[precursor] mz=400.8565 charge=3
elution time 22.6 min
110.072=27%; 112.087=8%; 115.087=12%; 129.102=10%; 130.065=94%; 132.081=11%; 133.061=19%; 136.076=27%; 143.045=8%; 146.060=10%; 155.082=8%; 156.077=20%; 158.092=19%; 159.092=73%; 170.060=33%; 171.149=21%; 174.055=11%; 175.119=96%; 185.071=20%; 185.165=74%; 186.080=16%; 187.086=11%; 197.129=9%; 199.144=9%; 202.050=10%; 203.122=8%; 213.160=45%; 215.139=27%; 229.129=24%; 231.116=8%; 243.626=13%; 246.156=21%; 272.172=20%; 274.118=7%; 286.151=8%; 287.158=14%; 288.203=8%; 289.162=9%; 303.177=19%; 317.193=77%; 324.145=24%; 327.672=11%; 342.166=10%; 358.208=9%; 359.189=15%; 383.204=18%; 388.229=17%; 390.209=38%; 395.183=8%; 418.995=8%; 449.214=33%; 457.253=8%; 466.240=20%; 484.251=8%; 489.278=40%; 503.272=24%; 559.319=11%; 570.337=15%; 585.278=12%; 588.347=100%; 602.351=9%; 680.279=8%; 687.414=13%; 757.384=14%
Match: WHAESSWAAR
Probability correct: 0.99
Other contenders: n/a
Modified residues: none
Formula: C54H73N17O15
Precursor mass error: +0.4 ppm
Share of listed intensity explained: 29%
Organism: Mycobacterium tuberculosis
Residues whose order the peaks leave open: W1-H2, E4-S6
Peak annotations:
- 175.119: y1
- 246.156: y2
- 317.193: y3
- 503.272: y4
- 324.145: b2
- 395.183: b3
- 158.092: y1-17
- 229.129: y2-17
- 243.626: y4-17^2
- 680.279: b6-18
- 110.072: immonium H
- 112.087: immonium R-17
- 159.092: immonium W

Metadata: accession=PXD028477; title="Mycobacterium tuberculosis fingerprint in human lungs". Species listed for the study: Homo sapiens and Mycobacterium tuberculosis H37Rv. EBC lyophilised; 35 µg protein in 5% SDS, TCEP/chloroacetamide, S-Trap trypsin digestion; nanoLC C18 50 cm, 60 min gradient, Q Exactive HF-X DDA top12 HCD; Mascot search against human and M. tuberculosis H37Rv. Sample details: material: exhaled breath condensate; extract: total protein, trypsin digest. Protease: trypsin. MS instrument: Q Exactive HF-X.